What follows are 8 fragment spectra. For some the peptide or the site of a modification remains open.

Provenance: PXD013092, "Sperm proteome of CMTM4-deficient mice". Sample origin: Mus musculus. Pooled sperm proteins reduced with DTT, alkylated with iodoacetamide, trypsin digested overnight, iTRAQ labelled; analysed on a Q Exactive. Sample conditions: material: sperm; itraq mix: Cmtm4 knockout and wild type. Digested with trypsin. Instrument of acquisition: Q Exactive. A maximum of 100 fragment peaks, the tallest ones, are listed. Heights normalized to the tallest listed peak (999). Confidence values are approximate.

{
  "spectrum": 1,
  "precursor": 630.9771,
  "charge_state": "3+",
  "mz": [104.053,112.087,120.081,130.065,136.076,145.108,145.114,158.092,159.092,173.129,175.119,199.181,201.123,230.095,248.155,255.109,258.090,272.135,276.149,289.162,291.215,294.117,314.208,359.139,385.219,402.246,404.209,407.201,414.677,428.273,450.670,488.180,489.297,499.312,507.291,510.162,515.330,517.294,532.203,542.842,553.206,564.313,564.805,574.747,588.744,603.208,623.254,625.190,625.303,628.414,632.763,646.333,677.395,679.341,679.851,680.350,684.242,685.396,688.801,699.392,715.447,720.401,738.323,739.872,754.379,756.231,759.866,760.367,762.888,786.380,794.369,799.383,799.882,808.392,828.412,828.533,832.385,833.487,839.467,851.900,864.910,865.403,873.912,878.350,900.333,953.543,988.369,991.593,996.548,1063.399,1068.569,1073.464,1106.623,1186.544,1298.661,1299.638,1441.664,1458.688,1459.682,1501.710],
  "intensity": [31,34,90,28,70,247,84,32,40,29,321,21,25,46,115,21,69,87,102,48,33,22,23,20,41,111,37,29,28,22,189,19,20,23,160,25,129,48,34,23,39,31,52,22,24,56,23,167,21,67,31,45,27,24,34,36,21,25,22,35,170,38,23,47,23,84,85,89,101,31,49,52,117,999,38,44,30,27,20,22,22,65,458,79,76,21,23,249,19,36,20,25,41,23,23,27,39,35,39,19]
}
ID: [iTRAQ4plex]-MPC[Carbamidomethyl]TEDYLSLILNR + a sodium ion in place of a proton (+21.982 Da) (site open) (probable, 90%)
Protein: Albumin (ALB, P02769)
Position in protein: 469-482
Ions assigned:
* 175.119 = y1 +R
* 289.162 = y2 +N
* 402.246 = y3 +L
* 515.330 = y4 +I
* 628.414 = y5 +L
* 715.447 = y6 +S
* 828.533 = y7 +L
* 991.593 = y8 +Y
* 564.805 = y9++ +D[Cation:Na]
* 679.851 = y11++ +TE
* 759.866 = y12++ +C[Carbamidomethyl]
* 808.392 = y13++ +P
* 276.149 = b1 +[iTRAQ4plex]-M
* 900.333 = b6
* 1063.399 = b7 +Y
* 158.092 = y1-NH3
* 272.135 = y2-NH3
* 385.219 = y3-NH3
* 1501.710 = y12-NH3
* 799.383 = y13-H2O++
* 799.882 = y13-NH3++
* 248.155 = a1
* 625.303 = parent-NH3+++
* 173.129 = int(LS-CO)
* 201.123 = int(LS)
* 230.095 = int(PC[Carbamidomethyl]-CO)
* 258.090 = int(PC[Carbamidomethyl])
* 314.208 = int(LSL)
* 359.139 = int(PC[Carbamidomethyl]T)
* 488.180 = int(PC[Carbamidomethyl]TE)
* 625.190 = int(PC[Carbamidomethyl]TED[Cation:Na])
* 104.053 = imm(M)
* 112.087 = imm(R-NH3)
* 136.076 = imm(Y)
* 145.108 = intact tag
* 680.350 = y11++ iso1
* 760.367 = y12++ iso1

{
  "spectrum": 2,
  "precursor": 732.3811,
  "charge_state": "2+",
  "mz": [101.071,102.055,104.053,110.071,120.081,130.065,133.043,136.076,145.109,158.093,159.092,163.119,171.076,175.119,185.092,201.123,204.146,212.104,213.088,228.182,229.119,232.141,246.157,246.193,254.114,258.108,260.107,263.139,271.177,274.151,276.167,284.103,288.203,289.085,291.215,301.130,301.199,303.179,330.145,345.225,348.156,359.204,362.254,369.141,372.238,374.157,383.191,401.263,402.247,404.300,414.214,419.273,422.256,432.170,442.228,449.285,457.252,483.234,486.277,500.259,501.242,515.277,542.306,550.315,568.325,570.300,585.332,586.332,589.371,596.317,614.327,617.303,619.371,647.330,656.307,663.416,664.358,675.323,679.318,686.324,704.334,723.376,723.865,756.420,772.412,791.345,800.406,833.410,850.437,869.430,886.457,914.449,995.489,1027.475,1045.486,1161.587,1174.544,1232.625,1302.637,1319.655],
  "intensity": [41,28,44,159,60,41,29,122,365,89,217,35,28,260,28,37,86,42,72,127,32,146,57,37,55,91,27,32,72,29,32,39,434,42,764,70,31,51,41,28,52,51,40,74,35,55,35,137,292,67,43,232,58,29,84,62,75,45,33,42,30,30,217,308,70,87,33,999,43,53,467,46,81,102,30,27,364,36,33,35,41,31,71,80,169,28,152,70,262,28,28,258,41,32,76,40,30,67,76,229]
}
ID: [iTRAQ4plex]-SADT[Dehydrated]LWNMQK[iTRAQ4plex] (uncertain, 45%); alternatively [iTRAQ4plex]-SAD[Dehydrated]TLWNMQK[iTRAQ4plex] (uncertain, 40%)
The peaks do not settle the modification site.
Protein: L-lactate dehydrogenase C chain (Ldhc, P00342)
Position in protein: 319-328
Ions assigned under the best match:
* 291.215 = y1 +K[iTRAQ4plex]
* 419.273 = y2 +Q
* 550.315 = y3 +M
* 664.358 = y4 +N
* 850.437 = y5 +W
* 1161.587 = y8 +DT[Dehydrated]L
* 1232.625 = y9 +A
* 232.141 = b1 +[iTRAQ4plex]-S
* 303.179 = b2 +A
* 501.242 = b4 +DT[Dehydrated]
* 614.327 = b5 +L
* 800.406 = b6 +W
* 914.449 = b7 +N
* 1045.486 = b8 +M
* 401.263 = y2-H2O
* 402.247 = y2-NH3
* 647.330 = y4-NH3
* 833.410 = y5-NH3
* 483.234 = b4-H2O
* 596.317 = b5-H2O
* 1027.475 = b8-H2O
* 204.146 = a1
* 586.332 = a5
* 772.412 = a6
* 886.457 = a7
* 723.376 = parent-H2O++
* 723.865 = parent-NH3++
* 260.107 = int(MQ)
* 301.130 = int(WN)
* 383.191 = int(ADT[Dehydrated]L)
* 414.214 = int(LWN)
* 432.170 = int(WNM)
* 101.071 = imm(Q)
* 104.053 = imm(M)
* 159.092 = imm(W)
* 145.109 = intact tag

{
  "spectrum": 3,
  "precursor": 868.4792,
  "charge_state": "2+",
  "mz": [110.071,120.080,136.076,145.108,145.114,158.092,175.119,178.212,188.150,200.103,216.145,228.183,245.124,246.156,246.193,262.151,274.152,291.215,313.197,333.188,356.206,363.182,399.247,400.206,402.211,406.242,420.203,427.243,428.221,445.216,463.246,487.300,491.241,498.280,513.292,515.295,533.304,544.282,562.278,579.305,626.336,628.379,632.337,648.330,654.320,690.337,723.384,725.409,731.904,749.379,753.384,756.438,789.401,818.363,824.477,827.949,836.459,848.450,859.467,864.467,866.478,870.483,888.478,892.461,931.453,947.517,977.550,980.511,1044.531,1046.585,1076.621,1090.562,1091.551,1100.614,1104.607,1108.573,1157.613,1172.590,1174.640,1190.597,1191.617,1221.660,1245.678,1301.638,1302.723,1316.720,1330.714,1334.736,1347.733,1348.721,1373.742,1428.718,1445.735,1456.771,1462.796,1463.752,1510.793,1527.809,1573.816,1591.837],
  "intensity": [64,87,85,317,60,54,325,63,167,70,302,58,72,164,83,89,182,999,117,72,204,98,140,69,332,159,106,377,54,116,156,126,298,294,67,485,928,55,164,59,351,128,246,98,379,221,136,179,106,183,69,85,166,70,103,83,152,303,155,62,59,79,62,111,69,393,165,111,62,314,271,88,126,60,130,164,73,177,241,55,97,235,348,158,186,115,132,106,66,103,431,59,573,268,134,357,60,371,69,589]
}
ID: [iTRAQ4plex]-EQLIQNLVPEDK[iTRAQ4plex] plus a sodium ion in place of a proton (+21.982 Da), site not determined (probable, 90%)
Protein: L-lactate dehydrogenase C chain (Ldhc, P00342)
Position in protein: 6-17
Ions assigned:
* 291.215 = y1 +K[iTRAQ4plex]
* 406.242 = y2 +D
* 654.320 = y4 +PE[Cation:Na]
* 753.384 = y5 +V
* 866.478 = y6 +L
* 980.511 = y7 +N
* 1108.573 = y8 +Q
* 1221.660 = y9 +I
* 1334.736 = y10 +L
* 1462.796 = y11 +Q
* 731.904 = y11++
* 274.152 = b1 +[iTRAQ4plex]-E
* 402.211 = b2 +Q
* 515.295 = b3 +L
* 628.379 = b4 +I
* 756.438 = b5 +Q
* 870.483 = b6 +N
* 1330.714 = b10
* 1445.735 = b11 +D
* 1090.562 = y8-H2O
* 1091.551 = y8-NH3
* 1316.720 = y10-H2O
* 723.384 = y11-NH3++
* 1428.718 = b11-NH3
* 246.156 = a1
* 487.300 = a3
* 1302.723 = a10
* 859.467 = parent-H2O++
* 145.108 = intact tag

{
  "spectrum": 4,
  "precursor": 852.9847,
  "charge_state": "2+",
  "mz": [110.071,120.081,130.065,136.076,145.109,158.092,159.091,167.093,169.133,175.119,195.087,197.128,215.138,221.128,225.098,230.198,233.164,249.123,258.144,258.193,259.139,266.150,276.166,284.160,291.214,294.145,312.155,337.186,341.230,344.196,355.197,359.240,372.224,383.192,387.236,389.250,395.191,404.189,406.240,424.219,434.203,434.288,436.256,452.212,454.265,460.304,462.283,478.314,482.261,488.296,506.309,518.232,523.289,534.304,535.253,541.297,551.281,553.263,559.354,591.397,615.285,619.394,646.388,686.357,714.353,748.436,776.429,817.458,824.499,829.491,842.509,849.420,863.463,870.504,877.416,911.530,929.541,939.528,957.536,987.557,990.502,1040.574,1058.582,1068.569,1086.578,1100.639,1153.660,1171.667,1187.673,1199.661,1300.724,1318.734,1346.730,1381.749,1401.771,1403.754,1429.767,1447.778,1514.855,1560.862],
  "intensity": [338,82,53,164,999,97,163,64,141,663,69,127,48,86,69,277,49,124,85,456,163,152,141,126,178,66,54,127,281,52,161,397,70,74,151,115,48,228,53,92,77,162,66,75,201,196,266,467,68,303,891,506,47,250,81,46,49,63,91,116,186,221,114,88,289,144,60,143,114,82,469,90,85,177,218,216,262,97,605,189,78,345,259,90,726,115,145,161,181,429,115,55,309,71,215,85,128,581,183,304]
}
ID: none found

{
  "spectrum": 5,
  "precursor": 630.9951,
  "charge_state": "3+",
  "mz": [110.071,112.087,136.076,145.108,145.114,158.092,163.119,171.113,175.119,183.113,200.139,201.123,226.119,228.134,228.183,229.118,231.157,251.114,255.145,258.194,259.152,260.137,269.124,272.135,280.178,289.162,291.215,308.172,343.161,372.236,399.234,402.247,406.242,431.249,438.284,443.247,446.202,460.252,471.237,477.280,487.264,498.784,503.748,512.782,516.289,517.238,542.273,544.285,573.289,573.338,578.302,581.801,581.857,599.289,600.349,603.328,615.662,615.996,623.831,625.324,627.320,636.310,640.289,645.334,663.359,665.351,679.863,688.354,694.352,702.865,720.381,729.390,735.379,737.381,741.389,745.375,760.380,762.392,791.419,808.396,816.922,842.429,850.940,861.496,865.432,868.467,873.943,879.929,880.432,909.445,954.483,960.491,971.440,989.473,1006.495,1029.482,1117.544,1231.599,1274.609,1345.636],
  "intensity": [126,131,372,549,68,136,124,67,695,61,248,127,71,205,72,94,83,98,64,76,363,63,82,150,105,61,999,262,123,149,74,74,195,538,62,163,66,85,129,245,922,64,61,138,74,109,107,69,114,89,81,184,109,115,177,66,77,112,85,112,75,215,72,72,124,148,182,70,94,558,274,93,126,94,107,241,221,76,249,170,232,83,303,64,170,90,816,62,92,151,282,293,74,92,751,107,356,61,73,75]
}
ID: [iTRAQ4plex]-NLDIERPTYT[Formyl]NLNR (probable, 90%)
Formula: C78[13C]3H131N24[15N]O27
Backbone bonds with an ion: 13 of 13
Ions assigned:
* 175.119 = y1 +R
* 289.162 = y2 +N
* 402.247 = y3 +L
* 516.289 = y4 +N
* 645.334 = y5 +T[Formyl]
* 808.396 = y6 +Y
* 909.445 = y7 +T
* 1006.495 = y8 +P
* 503.748 = y8++
* 581.801 = y9++ +R
* 702.865 = y11++ +IE
* 760.380 = y12++ +D
* 816.922 = y13++ +L
* 259.152 = b1 +[iTRAQ4plex]-N
* 372.236 = b2 +L
* 487.264 = b3 +D
* 600.349 = b4 +I
* 729.390 = b5 +E
* 443.247 = b6++ +R
* 623.831 = b9++ +PTY
* 688.354 = b10++ +T[Formyl]
* 745.375 = b11++ +N
* 158.092 = y1-NH3
* 272.135 = y2-NH3
* 627.320 = y5-H2O
* 989.473 = y8-NH3
* 573.289 = y9-NH3++
* 1274.609 = y10-NH3
* 694.352 = y11-NH3++
* 868.467 = b6-NH3
* 231.157 = a1
* 625.324 = parent-NH3+++
* 399.234 = int(IER)
* 112.087 = imm(R-NH3)
* 136.076 = imm(Y)
* 145.108 = intact tag

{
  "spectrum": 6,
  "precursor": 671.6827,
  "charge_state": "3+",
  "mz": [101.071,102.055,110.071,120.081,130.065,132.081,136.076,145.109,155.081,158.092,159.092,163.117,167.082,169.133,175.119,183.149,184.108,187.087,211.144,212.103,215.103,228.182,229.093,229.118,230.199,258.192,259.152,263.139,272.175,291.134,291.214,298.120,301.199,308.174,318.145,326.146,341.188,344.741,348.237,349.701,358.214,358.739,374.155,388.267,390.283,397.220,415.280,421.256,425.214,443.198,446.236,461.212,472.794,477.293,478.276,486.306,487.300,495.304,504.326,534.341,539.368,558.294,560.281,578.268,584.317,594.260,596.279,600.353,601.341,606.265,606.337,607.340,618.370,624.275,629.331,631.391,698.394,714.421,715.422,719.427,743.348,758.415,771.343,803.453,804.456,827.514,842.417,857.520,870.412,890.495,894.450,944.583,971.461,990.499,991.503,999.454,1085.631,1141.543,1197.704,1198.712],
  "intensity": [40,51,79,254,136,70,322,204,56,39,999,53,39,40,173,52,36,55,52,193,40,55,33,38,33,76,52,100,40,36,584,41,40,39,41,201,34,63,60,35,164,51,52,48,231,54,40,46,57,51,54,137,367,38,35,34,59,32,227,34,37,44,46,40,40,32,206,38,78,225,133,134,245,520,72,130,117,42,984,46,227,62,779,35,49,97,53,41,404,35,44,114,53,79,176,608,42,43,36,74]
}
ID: [iTRAQ4plex]-NS[Formyl]SYFVEWIPNNVK[iTRAQ4plex] (uncertain, 45%); alternatively [iTRAQ4plex]-NSS[Formyl]YFVEWIPNNVK[iTRAQ4plex] (uncertain, 45%)
The peaks do not settle the modification site.
Ions assigned under the best match:
* 291.214 = y1 +K[iTRAQ4plex]
* 390.283 = y2 +V
* 504.326 = y3 +N
* 618.370 = y4 +N
* 715.422 = y5 +P
* 358.214 = y5++
* 259.152 = b1 +[iTRAQ4plex]-N
* 461.212 = b3 +S[Formyl]S
* 624.275 = b4 +Y
* 771.343 = b5 +F
* 870.412 = b6 +V
* 999.454 = b7 +E
* 487.300 = y3-NH3
* 601.341 = y4-NH3
* 698.394 = y5-NH3
* 349.701 = y5-NH3++
* 443.198 = b3-H2O
* 606.265 = b4-H2O
* 596.279 = a4
* 743.348 = a5
* 842.417 = a6
* 971.461 = a7
* 183.149 = int(IP-CO)
* 184.108 = int(PN-CO)
* 211.144 = int(IP)
* 212.103 = int(PN)
* 229.093 = int(NN)
* 229.118 = int(VE)
* 326.146 = int(PNN)
* 425.214 = int(PNNV)
* 102.055 = imm(E)
* 120.081 = imm(F)
* 136.076 = imm(Y)
* 159.092 = imm(W)
* 145.109 = intact tag

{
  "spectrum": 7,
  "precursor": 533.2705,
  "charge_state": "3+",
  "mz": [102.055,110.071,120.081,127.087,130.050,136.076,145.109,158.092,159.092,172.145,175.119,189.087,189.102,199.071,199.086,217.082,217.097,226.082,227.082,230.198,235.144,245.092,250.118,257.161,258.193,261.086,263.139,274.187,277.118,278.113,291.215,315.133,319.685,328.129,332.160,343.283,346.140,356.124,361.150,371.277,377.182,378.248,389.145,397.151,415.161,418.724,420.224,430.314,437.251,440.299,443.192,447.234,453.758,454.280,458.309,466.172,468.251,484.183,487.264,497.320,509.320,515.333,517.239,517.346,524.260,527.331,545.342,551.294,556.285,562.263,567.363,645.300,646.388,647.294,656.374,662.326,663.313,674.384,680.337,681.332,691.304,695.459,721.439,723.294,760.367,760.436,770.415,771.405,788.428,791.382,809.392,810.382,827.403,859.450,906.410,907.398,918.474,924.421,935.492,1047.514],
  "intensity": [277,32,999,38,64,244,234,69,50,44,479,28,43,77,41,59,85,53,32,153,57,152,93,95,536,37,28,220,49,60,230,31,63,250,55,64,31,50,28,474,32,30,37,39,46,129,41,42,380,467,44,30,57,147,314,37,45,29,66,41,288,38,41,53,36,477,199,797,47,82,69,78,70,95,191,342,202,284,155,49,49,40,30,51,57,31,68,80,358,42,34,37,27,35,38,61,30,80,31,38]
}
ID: [iTRAQ4plex]-LISSEN[Ammonia-loss]FENYVR (favoured, 70%); alternatively anything else (outside chance, 30%)
Ions assigned:
* 175.119 = y1 +R
* 274.187 = y2 +V
* 437.251 = y3 +Y
* 551.294 = y4 +N
* 680.337 = y5 +E
* 827.403 = y6 +F
* 924.421 = y7 +N[Ammonia-loss]
* 258.193 = b1 +[iTRAQ4plex]-L
* 371.277 = b2 +I
* 458.309 = b3 +S
* 545.342 = b4 +S
* 674.384 = b5 +E
* 771.405 = b6 +N[Ammonia-loss]
* 918.474 = b7 +F
* 1047.514 = b8 +E
* 158.092 = y1-NH3
* 257.161 = y2-NH3
* 420.224 = y3-NH3
* 662.326 = y5-H2O
* 663.313 = y5-NH3
* 332.160 = y5-NH3++
* 809.392 = y6-H2O
* 810.382 = y6-NH3
* 906.410 = y7-H2O
* 907.398 = y7-NH3
* 440.299 = b3-H2O
* 527.331 = b4-H2O
* 656.374 = b5-H2O
* 230.198 = a1
* 343.283 = a2
* 430.314 = a3
* 517.346 = a4
* 646.388 = a5
* 189.087 = int(SE-CO)
* 199.071 = int(SE-H2O)
* 217.082 = int(SE)
* 217.097 = int(N[Ammonia-loss]F-CO)
* 235.144 = int(YV-CO)
* 245.092 = int(N[Ammonia-loss]F)
* 250.118 = int(NY-CO)
* 263.139 = int(YV)
* 277.118 = int(FE)
* 278.113 = int(NY)
* 377.182 = int(NYV)
* 102.055 = imm(E)
* 120.081 = imm(F)
* 136.076 = imm(Y)
* 145.109 = intact tag

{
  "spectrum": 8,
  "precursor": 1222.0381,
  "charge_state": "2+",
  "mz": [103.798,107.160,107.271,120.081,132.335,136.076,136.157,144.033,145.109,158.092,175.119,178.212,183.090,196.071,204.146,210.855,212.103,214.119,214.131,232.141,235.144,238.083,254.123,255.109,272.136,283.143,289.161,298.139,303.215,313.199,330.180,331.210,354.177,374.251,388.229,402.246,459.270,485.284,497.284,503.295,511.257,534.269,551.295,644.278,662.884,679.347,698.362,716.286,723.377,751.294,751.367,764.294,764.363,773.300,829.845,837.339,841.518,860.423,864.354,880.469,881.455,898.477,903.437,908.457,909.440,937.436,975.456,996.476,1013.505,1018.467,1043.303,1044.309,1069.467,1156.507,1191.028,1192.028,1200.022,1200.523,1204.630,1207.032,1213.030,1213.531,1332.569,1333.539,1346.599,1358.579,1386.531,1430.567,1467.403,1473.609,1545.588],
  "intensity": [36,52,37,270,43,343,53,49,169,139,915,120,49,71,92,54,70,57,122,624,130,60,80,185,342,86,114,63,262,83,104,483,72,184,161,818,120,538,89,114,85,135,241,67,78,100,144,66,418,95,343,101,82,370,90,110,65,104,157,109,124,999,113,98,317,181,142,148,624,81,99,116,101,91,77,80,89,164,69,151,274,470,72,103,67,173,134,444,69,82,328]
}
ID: [iTRAQ4plex]-SVATPEGEC[Carbamidomethyl]SMDDLSFYVNR plus a sodium ion in place of a proton (+21.982 Da), site not determined (probable, 90%)
Protein: A-kinase anchor protein 4 (Akap4, Q60662)
Position in protein: 204-223
Ions assigned:
* 175.119 = y1 +R
* 289.161 = y2 +N
* 388.229 = y3 +V
* 551.295 = y4 +Y
* 698.362 = y5 +F
* 898.477 = y7 +LS
* 1013.505 = y8 +D
* 1346.599 = y11 +SMD
* 232.141 = b1 +[iTRAQ4plex]-S
* 331.210 = b2 +V
* 402.246 = b3 +A
* 503.295 = b4 +T
* 751.367 = b6 +PE[Cation:Na]
* 937.436 = b8 +GE
* 1430.567 = b12
* 1545.588 = b13 +D
* 158.092 = y1-NH3
* 272.136 = y2-NH3
* 534.269 = y4-NH3
* 880.469 = y7-H2O
* 881.455 = y7-NH3
* 996.476 = y8-NH3
* 313.199 = b2-H2O
* 485.284 = b4-H2O
* 204.146 = a1
* 303.215 = a2
* 374.251 = a3
* 723.377 = a6
* 909.440 = a8
* 1213.030 = parent-H2O++
* 1213.531 = parent-NH3++
* 214.119 = int(VN)
* 511.257 = int(LSFY)
* 120.081 = imm(F)
* 136.076 = imm(Y)
* 145.109 = intact tag